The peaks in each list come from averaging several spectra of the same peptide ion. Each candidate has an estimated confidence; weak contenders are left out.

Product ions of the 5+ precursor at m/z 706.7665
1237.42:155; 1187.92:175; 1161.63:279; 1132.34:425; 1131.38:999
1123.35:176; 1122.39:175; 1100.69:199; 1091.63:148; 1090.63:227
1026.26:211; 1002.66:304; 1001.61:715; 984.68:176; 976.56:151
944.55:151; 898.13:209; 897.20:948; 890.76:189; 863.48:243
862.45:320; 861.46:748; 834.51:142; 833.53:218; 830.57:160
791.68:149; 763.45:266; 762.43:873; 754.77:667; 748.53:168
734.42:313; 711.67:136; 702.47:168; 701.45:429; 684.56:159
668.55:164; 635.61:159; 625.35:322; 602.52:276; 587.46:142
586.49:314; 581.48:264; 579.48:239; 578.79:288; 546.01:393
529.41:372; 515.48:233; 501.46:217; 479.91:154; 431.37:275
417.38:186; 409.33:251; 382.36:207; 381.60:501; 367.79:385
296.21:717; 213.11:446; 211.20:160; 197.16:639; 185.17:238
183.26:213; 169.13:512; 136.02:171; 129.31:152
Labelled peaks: 515.48 y4; 586.49 y5; 701.45 y6; 830.57 y7; 944.55 y8; 1001.61 y9; 501.46 y9++; 1100.69 y10; 1026.26 y19++; 1131.38 y21++; 754.77 y21+++; 1187.92 y22++; 1237.42 y23++; 213.11 b4++; 625.35 b6; 762.43 b7; 381.60 b7++; 861.46 b8; 431.37 b8++; 479.91 b9++; 529.41 b10++; 635.61 b12++; 711.67 b20+++; 1123.35 b21++; 734.42 a7; 890.76 y16++ or y25+++; 587.46 y5 13C; 702.47 y6 13C; 763.45 b7 13C; 862.45 b8 13C; 1002.66 y9 13C
Best candidate: ASEHAEHVPVVIPIAAEHEDLNAVGNEDALVRK
Confidence: very strong
Molecular formula: C153H245N45O51 | Monoisotopic mass: 3528.7961 Da | Intensity explained: 53% | Bond coverage: 18 of 32 | Residues whose order the peaks leave open: A1-H4, A5-E6, P13-I14, A15-D20, N22-A23, L30-K33

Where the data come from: Sample from Zea mays. Fragmentation method: HCD. Fragments were measured at unit resolution, so match them within 0.5 m/z.